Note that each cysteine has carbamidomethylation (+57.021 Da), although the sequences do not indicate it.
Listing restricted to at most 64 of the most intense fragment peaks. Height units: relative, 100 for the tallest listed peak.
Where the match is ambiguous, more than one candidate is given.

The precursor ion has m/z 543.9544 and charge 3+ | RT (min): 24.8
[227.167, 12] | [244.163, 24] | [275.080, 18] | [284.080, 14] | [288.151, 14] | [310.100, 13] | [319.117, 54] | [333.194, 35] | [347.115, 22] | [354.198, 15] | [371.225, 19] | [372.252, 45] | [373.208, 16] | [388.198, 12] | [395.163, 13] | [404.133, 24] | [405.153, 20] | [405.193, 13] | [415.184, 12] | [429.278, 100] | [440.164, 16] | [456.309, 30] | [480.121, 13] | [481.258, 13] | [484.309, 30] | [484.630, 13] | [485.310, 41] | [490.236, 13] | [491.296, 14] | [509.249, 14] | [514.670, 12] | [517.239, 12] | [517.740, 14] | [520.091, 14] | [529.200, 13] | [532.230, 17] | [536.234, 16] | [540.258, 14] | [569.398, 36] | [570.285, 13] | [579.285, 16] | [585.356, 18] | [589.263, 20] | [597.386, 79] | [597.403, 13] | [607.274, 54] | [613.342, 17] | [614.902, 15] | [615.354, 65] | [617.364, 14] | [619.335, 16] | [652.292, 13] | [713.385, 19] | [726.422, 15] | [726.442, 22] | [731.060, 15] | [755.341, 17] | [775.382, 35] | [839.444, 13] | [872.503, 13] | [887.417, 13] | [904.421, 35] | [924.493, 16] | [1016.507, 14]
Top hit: KELLLEECWGKPK
Chance of being right: 0.99
Close rivals: -
Calculated mass: 1628.8596 Da; Mass error: -11.2 ppm; Bond coverage: 9 of 12; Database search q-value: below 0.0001; Precursor neutral mass: 1628.841 Da; Order not shown by the fragments: K1-L3, P12-K13
Identified fragments:
- y2+, 244.163
- y3+, 372.252
- y4+, 429.278
- y5+, 615.354
- y6+, 775.382
- y6++, 388.198
- y7+, 904.421
- y8++, 517.239
- b3+, 371.225
- b4+, 484.309
- b5+, 597.403
- b6+, 726.442
- y7-NH3+, 887.417
- b3-NH3+, 354.198
- a5+, 569.398
- int(CWG), 404.133
- int(CWGK), 532.230
- y8++ M+1, 517.740

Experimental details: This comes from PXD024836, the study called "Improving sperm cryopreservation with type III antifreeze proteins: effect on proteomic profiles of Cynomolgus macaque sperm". Conditions of this sample: organism: Macaca fascicularis; material: sperm. The proteins underwent trypsin digestion. Instrument of acquisition: timsTOF Pro.